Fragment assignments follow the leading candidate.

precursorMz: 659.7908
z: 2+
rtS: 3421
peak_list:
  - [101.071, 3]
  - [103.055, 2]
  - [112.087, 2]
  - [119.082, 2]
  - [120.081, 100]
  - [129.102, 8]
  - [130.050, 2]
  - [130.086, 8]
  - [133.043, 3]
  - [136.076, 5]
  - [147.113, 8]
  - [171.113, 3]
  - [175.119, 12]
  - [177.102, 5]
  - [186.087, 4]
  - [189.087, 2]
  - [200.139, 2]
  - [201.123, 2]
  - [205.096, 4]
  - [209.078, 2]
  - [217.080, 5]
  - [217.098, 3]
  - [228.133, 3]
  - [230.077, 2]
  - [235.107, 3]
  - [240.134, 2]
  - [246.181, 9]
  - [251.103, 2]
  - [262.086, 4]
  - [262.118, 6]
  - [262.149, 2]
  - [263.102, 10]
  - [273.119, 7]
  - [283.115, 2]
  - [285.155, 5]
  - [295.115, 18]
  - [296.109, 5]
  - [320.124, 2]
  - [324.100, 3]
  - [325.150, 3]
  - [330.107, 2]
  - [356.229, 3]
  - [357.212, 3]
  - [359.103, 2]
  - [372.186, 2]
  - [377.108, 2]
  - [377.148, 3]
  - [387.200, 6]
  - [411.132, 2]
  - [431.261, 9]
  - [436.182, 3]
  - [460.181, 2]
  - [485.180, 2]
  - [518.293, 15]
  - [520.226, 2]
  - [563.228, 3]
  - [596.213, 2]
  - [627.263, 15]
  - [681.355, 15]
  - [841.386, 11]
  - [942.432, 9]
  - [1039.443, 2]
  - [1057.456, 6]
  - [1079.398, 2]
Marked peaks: [(147.11, "y1"), (246.18, "y2"), (431.26, "y4"), (518.29, "y5"), (681.36, "y6"), (841.39, "y7"), (942.43, "y8"), (1057.46, "y9"), (262.12, "b3"), (377.15, "b4"), (129.10, "y1-H2O"), (130.09, "y1-NH3"), (356.23, "y3-H2O"), (357.21, "y3-NH3"), (1039.44, "y9-H2O"), (520.23, "y9-H2O 2+"), (460.18, "b5-H2O"), (177.10, "internal GF-CO"), (186.09, "internal GQ"), (189.09, "internal DT-CO"), (200.14, "internal QV-CO"), (205.10, "internal GF"), (217.08, "internal DT"), (228.13, "internal QV"), (235.11, "internal FD-CO"), (251.10, "internal YS"), (262.09, "internal TC(cam)"), (263.10, "internal FD"), (273.12, "internal SGQ"), (285.16, "internal GQV"), (320.12, "internal GFD"), (324.10, "internal C(cam)Y"), (372.19, "internal SGQV"), (411.13, "internal C(cam)YS"), (436.18, "internal YSGQ"), (101.07, "Q immonium"), (120.08, "F immonium"), (133.04, "C(cam) immonium"), (136.08, "Y immonium")]
Call: GGFDTC(cam)YSGQVK
Est. probability: 99%
Termini: one end was not made by the enzyme

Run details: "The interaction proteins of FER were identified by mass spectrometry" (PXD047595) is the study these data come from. Derived from Arabidopsis thaliana. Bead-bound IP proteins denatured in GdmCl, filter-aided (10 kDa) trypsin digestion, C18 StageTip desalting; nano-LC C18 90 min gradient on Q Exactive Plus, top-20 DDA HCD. Enzyme used for proteolysis: trypsin. Fragmentation was carried out by HCD, with Q Exactive Plus as the instrument.